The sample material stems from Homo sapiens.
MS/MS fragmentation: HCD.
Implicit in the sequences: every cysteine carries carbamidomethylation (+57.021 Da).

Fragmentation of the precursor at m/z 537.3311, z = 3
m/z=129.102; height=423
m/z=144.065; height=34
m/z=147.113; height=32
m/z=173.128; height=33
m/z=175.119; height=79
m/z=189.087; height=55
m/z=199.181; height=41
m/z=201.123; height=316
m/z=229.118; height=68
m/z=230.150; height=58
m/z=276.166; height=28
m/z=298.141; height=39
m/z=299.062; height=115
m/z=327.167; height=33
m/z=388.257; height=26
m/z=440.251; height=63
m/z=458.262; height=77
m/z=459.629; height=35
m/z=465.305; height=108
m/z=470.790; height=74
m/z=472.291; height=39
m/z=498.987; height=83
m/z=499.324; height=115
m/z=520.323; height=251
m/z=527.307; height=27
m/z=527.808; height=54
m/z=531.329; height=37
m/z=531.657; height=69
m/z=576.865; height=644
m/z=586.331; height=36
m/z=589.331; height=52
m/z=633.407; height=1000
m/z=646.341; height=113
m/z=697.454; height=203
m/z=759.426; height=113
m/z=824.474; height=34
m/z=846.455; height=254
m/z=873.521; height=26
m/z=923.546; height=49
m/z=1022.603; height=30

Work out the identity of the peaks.
m/z 175.119: y1 +R
m/z 276.166: y2 +T
m/z 472.291: y4 +PV
m/z 586.331: y5 +N
m/z 470.790: y8²⁺ +VVR
m/z 520.323: y9²⁺ +V
m/z 576.865: y10²⁺ +I
m/z 633.407: y11²⁺ +L
m/z 697.454: y12²⁺ +K
m/z 465.305: y12³⁺
m/z 498.987: y13³⁺ +T
m/z 458.262: b4
m/z 824.474: y7-NH3
m/z 923.546: y8-NH3
m/z 1022.603: y9-NH3
m/z 327.167: b3-H2O
m/z 440.251: b4-H2O
m/z 189.087: a2
m/z 531.329: p-H2O³⁺
m/z 531.657: p-NH3³⁺
m/z 173.128: internal VT-CO
m/z 201.123: internal VT
m/z 230.150: internal TK
m/z 499.324: y13³⁺ 13C

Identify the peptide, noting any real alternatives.
#1 DTKLIVVVRNPVTR: 99%